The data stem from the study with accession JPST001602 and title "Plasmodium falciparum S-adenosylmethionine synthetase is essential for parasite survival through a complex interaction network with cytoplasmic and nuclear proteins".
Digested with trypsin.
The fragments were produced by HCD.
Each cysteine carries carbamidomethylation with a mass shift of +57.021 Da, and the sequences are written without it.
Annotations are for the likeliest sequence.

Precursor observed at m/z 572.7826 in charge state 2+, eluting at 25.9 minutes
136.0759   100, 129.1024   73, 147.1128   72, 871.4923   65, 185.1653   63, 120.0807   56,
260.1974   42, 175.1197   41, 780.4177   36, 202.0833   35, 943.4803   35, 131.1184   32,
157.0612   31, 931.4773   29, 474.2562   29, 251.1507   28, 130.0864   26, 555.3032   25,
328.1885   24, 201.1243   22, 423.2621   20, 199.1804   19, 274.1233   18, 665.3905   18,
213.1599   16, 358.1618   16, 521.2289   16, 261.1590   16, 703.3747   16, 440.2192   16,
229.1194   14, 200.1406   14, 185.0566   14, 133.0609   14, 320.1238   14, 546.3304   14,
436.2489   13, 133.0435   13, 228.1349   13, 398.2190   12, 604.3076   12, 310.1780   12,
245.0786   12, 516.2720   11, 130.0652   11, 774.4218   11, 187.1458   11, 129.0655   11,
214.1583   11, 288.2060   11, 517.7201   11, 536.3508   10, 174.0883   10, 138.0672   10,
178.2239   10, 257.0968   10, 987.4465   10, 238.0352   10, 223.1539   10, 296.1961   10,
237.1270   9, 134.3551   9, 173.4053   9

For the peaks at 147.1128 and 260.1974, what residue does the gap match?
Gap 113.0846: leucine or isoleucine (L/I), residue mass 113.0841.

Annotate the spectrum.
147.11 y1 +K, 260.20 y2 +L, 423.26 y3 +Y, 536.35 y4 +L, 665.39 y5 +E, 780.42 y6 +D, 943.48 y7 +Y, 202.08 b2 +SN, 129.10 y1-H2O, 130.09 y1-NH3, 185.06 b2-NH3, 174.09 a2, 358.16 internal DEL, 521.23 internal YDEL, 136.08 Imm-Y

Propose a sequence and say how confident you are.
SNYDELYLK
Match confidence: near certain, 99%
Other candidates: none in contention

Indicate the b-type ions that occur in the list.
b2.